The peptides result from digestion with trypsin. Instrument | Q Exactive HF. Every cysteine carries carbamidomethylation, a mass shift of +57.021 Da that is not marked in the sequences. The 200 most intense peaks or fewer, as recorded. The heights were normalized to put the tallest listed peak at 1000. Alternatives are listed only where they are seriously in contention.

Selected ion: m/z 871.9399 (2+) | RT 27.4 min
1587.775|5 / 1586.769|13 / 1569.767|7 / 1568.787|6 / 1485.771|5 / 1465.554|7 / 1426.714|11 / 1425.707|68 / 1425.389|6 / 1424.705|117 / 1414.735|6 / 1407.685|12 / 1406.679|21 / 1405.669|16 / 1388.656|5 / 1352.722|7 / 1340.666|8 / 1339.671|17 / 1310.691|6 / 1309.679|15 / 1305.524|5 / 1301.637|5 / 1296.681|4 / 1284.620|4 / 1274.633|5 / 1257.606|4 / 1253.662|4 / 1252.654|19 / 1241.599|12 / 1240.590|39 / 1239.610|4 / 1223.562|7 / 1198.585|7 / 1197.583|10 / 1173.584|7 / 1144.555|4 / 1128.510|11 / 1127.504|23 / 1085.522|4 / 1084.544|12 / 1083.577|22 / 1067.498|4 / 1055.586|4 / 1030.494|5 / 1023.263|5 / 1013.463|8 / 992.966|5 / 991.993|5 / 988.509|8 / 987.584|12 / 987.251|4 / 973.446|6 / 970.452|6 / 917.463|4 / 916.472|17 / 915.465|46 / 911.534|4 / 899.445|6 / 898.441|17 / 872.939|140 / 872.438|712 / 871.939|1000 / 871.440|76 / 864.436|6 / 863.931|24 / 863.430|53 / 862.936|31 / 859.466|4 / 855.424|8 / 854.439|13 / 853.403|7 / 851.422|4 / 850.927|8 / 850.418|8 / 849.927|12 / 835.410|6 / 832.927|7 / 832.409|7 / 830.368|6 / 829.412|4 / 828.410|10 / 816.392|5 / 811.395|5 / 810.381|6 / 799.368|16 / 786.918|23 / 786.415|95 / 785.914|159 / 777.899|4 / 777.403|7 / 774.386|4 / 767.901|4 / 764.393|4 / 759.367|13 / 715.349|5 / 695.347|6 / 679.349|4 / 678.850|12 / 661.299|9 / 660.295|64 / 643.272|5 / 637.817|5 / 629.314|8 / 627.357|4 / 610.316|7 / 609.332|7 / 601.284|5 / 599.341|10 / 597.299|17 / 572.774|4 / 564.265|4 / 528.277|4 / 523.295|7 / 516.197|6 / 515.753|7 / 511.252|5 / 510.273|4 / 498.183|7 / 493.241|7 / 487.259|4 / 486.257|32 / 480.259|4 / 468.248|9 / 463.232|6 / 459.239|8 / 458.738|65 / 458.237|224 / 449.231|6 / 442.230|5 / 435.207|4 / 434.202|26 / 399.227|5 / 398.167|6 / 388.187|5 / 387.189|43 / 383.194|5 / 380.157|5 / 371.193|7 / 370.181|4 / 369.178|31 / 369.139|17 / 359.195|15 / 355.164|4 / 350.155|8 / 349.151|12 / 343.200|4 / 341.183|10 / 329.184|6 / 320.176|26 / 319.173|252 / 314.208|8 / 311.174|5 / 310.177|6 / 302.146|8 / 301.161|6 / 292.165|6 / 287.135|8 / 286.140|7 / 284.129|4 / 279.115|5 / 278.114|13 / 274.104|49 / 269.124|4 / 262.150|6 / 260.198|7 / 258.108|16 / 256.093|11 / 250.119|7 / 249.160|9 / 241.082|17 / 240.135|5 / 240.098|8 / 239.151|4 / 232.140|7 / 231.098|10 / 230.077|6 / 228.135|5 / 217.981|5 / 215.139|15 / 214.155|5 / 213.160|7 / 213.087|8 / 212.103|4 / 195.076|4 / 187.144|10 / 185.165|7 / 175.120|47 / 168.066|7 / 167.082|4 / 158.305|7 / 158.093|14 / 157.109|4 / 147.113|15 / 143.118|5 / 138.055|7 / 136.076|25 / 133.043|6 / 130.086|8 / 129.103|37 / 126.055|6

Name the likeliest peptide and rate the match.
GDTLVLNDVRPEDSGR [near certain, 99%]

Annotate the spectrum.
871.939 (p^2), 872.438 (p^2+i), 319.173 (y3), 458.237 (y8^2), 785.914 (y14^2), 872.939 (p^2+2i), 1424.705 (b13), 786.415 (y14^2+i), 1425.707 (b13+i), 458.738 (y8^2+i), 660.295 (y6), 863.430 (p-17^2), 274.104 (b3), 175.120 (y1), 915.465 (y8), 387.189 (b4), 1240.590 (y11-17), 486.257 (b5), 862.936 (p-18^2), 369.178 (b4-18), 434.202 (y4), 320.176 (y3+i), 863.931 (p-17^2+i), 1127.504 (y10-17), 786.918 (y14^2+2i), 1083.577 (b10), 898.441 (y8-17), 1339.671 (y12-17), 916.472 (y8+i), 799.368 (y7-17), 1309.679 (b12), 359.195 (a4), 215.139 (TL internal), 158.093 (y1-17), 1241.599 (y11-17+i), 678.850 (y12^2), 1426.714 (b13+2i), 256.093 (b3-18), 1128.510 (y10-17+i), 599.341 (b6), 828.410 (b8), 187.144 (TL-28 internal), 661.299 (y6+i), 468.248 (b5-18), 314.208 (TLV internal), 629.314 (y11^2), 459.239 (y8^2+2i), 1013.463 (y9-17), 1340.666 (y12-17+i), 302.146 (y3-17), 777.403 (y14-17^2), 232.140 (y2), 185.165 (LV-28 internal), 213.160 (LV internal), 515.753 (y9^2), 301.161 (y3-18), 864.436 (p-17^2+2i), 899.445 (y8-17+i), 1310.691 (b12+i), 449.231 (y8-18^2), 230.077 (ND internal), 442.230 (VLND internal), 643.272 (y6-17), 1030.494 (y9), 816.392 (y7), 228.135 (LN internal), 435.207 (y4+i), 1239.610 (y11-18), 679.349 (y12^2+i), 572.774 (y10^2), 829.412 (b8+i), 777.899 (y14-17^2+i), 1055.586 (a10), 370.181 (b4-18+i), 157.109 (y1-18), 487.259 (b5+i)

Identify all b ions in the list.
b3, b4, b5, b6, b8, b10, b12 and b13.

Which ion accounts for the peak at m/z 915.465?
At m/z 915.465 the ion is y8, which denotes the last 8 residues (VRPEDSGR), charge 1+.